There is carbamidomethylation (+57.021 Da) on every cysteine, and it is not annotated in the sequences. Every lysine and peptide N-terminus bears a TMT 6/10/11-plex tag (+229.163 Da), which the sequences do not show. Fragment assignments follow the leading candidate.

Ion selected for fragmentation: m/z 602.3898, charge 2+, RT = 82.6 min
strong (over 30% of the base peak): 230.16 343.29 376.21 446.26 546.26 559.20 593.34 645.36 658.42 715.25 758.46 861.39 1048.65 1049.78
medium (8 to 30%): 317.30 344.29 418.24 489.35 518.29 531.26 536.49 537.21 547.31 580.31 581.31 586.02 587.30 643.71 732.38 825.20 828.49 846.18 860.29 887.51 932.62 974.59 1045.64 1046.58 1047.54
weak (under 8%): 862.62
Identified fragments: y1+ +K 376.21; y2+ +I 489.35; y3+ +G 546.26; y4+ +V 645.36; y5+ +L 758.46; y6+ +E 887.51; b1+ +S 317.30; b2+ +E 446.26; b3+ +L 559.20; b4+ +V 658.42; b5+ +G 715.25; b6+ +I 828.49; a2+ 418.24; a3+ 531.26; prec-H2O++ 593.34; y3+ 13C 547.31
Proposed sequence: SELVGIK
Estimated probability: 99%
Modified residues: only the fixed ones | Calculated mass: 1202.7640 Da | Error: +0.9 ppm | From protein: WASH complex subunit 5 (PAPYR_7328, A0ABQ8UDC0) | Protein's organism: Paratrimastix pyriformis | Precursor neutral mass: 1202.765 Da | Order not shown by the fragments: none

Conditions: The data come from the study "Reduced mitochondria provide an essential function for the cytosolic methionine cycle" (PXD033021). The origin of the sample is Paratrimastix pyriformis. The study maps the subcellular proteome of the free-living anaerobic flagellate Paratrimastix pyriformis, which has reduced mitochondria, using LOPIT. Differential centrifugation fractions were TMT-labelled, pooled into one multiplex and split into high-pH reversed-phase fractions, to assign proteins to organelles including those of one-carbon folate metabolism. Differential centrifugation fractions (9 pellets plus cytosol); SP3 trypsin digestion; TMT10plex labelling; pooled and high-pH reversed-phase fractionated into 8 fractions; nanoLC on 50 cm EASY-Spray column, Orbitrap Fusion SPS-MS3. Digested with trypsin. Mass spectrometer Orbitrap Fusion, fragmentation CID. Expect fragment mass errors of up to 0.5 m/z.